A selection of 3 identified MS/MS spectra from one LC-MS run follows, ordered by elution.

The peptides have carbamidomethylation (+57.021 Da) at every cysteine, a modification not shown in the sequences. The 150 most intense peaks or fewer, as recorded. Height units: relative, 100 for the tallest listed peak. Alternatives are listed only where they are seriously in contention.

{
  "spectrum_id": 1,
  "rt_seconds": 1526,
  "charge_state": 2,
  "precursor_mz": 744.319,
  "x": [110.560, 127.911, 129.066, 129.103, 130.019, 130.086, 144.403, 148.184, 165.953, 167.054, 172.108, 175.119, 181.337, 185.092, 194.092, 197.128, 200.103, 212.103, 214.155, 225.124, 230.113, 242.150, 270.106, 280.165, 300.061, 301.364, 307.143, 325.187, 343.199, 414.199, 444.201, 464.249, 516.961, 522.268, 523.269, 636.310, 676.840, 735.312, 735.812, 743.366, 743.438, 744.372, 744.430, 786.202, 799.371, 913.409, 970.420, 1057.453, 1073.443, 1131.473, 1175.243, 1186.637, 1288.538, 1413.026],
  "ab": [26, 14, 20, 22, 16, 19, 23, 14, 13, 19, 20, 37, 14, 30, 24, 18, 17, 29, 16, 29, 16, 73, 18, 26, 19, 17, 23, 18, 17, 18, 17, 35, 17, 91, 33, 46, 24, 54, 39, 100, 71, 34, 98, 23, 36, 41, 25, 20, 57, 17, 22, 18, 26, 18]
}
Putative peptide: QASQCNYNPSYR 99%
Backbone bonds with an ion: 7 of 11
Measured neutral mass: 1486.623 Da
Peak identities: 172.108 a2; 175.119 y1; 200.103 b2; 270.106 b3-NH3; 522.268 y4; 523.269 y4 iso1; 636.310 y5; 735.312 prec-H2O 2+; 735.812 prec-H2O 2+ iso1; 799.371 y6; 913.409 y7; 1073.443 y8; 1288.538 y10

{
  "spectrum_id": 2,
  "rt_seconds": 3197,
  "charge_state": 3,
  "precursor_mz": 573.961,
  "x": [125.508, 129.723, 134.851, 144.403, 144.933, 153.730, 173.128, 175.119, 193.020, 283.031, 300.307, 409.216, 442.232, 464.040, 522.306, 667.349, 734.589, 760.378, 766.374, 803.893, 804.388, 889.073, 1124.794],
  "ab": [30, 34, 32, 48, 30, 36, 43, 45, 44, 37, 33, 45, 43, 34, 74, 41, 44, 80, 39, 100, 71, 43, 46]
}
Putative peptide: LSADRPLNSEDIYAR 99%
Backbone bonds with an ion: 7 of 14
Measured neutral mass: 1718.861 Da
Peak identities: 173.128 a2; 175.119 y1; 409.216 y3; 522.306 y4; 667.349 y11 2+; 760.378 y13 2+; 766.374 y6; 803.893 y14 2+; 804.388 y14 2+ iso1

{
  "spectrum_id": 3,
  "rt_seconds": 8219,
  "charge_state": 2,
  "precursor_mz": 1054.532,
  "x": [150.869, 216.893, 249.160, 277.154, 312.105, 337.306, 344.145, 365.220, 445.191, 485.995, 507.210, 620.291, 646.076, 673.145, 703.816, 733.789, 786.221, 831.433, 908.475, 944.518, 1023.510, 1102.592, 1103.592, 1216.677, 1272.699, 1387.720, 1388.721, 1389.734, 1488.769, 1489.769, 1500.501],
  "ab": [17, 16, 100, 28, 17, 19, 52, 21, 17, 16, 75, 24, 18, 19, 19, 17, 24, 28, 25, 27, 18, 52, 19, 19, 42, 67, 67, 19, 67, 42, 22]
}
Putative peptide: YIDDLTNGLSALSELHAFK with an M+1 precursor 90%
Backbone bonds with an ion: 8 of 18
Measured neutral mass: 2107.049 Da (M+1 peak)
Peak identities: 249.160 a2; 277.154 b2; 344.145 internal IDD; 365.220 y3; 445.191 internal DDLT; 507.210 b4; 620.291 b5; 831.433 y7; 944.518 y8; 1102.592 y10; 1103.592 y10 iso1; 1272.699 y12

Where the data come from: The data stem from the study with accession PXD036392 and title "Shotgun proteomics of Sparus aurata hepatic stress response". Organism of origin: Sparus aurata. Sample details: material: liver; trial: hypoxia; time: 48 h. Proteins were proteolysed with trypsin. For these measurements the instrument was Q Exactive.